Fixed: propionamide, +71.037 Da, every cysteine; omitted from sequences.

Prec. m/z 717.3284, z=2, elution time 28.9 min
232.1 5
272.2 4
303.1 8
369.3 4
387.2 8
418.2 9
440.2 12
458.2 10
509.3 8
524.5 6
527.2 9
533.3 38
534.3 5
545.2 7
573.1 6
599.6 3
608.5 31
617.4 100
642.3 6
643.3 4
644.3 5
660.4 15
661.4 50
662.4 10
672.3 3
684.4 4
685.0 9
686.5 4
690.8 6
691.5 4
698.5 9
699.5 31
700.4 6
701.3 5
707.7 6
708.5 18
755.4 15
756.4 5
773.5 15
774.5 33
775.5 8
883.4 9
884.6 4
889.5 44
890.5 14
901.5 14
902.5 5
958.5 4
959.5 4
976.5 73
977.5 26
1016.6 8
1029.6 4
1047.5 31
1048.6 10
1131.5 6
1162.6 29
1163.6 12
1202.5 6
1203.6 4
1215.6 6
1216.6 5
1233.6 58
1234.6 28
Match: TVADASDLQDDAGR
Confidence: almost certain
Mods: none
Molecular formula: C56H92N18O26
Theoretical neutral mass: 1432.6430 Da
Error: -0.5 ppm
Share of listed intensity explained: 86%
Bond coverage: 11 of 13
Neutral mass: 1432.642 Da
Peak annotations: y_2 232.1 | b_3 272.2 | y_3 303.1 | b_4-H2O 369.3 | b_4 387.2 | y_4 418.2 | b_5-H2O 440.2 | b_5 458.2 | y_10(2+) 524.5 | b_6-H2O 527.2 | y_5 533.3 | y_5 M+1 534.3 | b_6 545.2 | y_12-H2O(2+) 608.5 | y_12(2+) 617.4 | b_7-H2O 642.3 | y_6-NH3 644.3 | b_7 660.4 | y_6 661.4 | y_6 M+1 662.4 | p-H2O(2+) 708.5 | b_8-H2O 755.4 | b_8 773.5 | y_7 774.5 | y_7 M+1 775.5 | y_8 889.5 | y_8 M+1 890.5 | b_9 901.5 | b_9 M+1 902.5 | y_9-H2O 958.5 | y_9 976.5 | y_9 M+1 977.5 | b_10 1016.6 | y_10-H2O 1029.6 | y_10 1047.5 | y_10 M+1 1048.6 | b_11 1131.5 | y_11 1162.6 | y_11 M+1 1163.6 | b_12 1202.5 | b_12 M+1 1203.6 | y_12-H2O 1215.6 | y_12 1233.6 | y_12 M+1 1234.6

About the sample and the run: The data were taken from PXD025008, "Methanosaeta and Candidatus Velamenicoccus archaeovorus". Experimental condition: run type: fraction series; organism: Methanosaeta and Candidatus Velamenicoccus archaeovorus (enrichment culture); material: cells; medium: methanogenic medium with limonene as carbon source; extract: 10 000 S pellet (10kS cells); fraction: gel slice 10. The peptides come from proteins digested with trypsin. Fragmentation by CID; spectra measured on LTQ Orbitrap Velos. Fragments were measured at unit resolution, so match them within 0.5 m/z.